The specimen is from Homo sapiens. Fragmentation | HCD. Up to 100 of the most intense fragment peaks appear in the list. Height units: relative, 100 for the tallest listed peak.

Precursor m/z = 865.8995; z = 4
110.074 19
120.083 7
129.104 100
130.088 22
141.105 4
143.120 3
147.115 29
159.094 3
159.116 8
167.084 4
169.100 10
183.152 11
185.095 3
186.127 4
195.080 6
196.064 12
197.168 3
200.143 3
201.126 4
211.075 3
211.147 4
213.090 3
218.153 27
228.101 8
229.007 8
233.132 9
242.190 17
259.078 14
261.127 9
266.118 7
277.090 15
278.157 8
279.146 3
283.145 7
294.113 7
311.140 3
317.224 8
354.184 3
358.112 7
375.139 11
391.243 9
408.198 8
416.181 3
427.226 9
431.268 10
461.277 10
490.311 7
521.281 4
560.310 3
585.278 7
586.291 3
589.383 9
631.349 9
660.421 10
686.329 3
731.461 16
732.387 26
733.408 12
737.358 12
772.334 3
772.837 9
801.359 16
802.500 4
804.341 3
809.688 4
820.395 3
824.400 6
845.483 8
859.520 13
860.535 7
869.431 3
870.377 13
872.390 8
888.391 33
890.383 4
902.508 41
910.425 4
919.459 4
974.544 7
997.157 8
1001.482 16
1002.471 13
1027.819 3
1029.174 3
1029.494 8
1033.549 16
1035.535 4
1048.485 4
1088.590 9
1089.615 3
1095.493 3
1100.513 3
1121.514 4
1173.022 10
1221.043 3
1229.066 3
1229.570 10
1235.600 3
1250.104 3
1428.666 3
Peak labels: 147.12 -> y1 +K; 218.15 -> y2 +A; 317.22 -> y3 +V; 159.12 -> y3^2; 431.27 -> y4 +N; 560.31 -> y5 +E; 631.35 -> y6 +A; 845.48 -> y8 +IT; 902.51 -> y9 +G; 1033.55 -> y10 +M; 129.10 -> y1-H2O; 130.09 -> y1-NH3; 200.14 -> y2-H2O; 201.13 -> y2-NH3; 869.43 -> b8-H2O; 416.18 -> internal-TAEN; 427.23 -> internal-PLTD; 110.07 -> H immonium; 120.08 -> F immonium
Proposed sequence: EMPLTDSILC[Carbamidomethyl]DGLTDAFHNC[Carbamidomethyl]HMGITAENVAK - 0.90
Modifications: carbamidomethylation on C10 and carbamidomethylation on C20 | Precursor mass error: +3.5 ppm | Protein: Acetyl-CoA acetyltransferase, cytosolic (ACAT2, Q9BWD1) | Protein positions: 139-169 | Observed mass: 3459.569 Da | Stretches of unproven order: E1-H21, I24-T25